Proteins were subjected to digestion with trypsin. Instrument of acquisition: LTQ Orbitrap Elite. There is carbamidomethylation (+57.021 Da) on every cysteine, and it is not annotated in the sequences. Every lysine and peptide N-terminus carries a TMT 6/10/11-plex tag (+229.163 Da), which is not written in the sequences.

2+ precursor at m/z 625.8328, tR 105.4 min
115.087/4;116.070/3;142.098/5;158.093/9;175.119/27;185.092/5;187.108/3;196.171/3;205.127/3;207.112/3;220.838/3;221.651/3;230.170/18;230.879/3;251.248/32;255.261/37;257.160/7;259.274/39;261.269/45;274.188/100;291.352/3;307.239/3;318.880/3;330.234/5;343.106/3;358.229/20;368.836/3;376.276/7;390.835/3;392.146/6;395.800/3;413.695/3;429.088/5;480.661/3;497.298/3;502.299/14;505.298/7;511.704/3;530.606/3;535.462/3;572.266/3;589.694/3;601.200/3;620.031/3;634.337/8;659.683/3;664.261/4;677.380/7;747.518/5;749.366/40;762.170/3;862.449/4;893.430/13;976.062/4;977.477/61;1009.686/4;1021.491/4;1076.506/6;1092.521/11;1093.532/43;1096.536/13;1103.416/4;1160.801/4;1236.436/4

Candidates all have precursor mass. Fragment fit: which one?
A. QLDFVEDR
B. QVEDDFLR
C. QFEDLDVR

It is C, QFEDLDVR.

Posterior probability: 0.99
Ion assignments: y1-NH3 (158.093) | y1 (175.119) | tag ion (230.170) | y2-NH3 (257.160) | y2 (274.188) | a1 (330.234) | b1 (358.229) | internal FED (392.146) | y4 (502.299) | b2 (505.298) | b3 (634.337) | b4 (749.366) | b5 (862.449) | y7 (893.430) | b6 (977.477)